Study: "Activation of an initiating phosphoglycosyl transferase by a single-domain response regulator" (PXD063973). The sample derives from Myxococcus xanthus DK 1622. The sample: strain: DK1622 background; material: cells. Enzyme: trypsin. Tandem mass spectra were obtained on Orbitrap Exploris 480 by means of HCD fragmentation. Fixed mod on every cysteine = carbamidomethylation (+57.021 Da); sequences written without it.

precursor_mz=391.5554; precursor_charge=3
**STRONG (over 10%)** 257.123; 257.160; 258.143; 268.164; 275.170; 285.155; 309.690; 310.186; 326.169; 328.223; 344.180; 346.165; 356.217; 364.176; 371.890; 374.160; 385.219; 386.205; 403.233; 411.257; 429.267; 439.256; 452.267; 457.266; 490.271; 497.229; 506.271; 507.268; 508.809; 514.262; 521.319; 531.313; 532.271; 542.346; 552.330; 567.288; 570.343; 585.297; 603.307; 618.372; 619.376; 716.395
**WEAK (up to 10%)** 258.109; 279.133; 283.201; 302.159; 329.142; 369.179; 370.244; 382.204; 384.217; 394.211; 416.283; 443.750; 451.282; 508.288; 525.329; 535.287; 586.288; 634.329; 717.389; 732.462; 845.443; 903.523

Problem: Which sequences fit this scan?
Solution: TILELAEQQK [0.99]

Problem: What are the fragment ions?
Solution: 257.123 (int QQ), 257.160 (y2-H2O), 258.109 (int EQ), 258.143 (y2-NH3), 275.170 (y2), 302.159 (y5++), 328.223 (b3), 356.217 (int ILE), 385.219 (y3-H2O), 386.205 (y3-NH3), 403.233 (y3), 429.267 (a4), 439.256 (b4-H2O), 457.266 (b4), 514.262 (y4-H2O), 532.271 (y4), 552.330 (b5-H2O), 570.343 (b5), 585.297 (y5-H2O), 586.288 (y5-NH3), 603.307 (y5), 716.395 (y6), 845.443 (y7)

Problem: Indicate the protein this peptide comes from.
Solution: adenosine deaminase (add, Q1DC52), residues 26 to 35.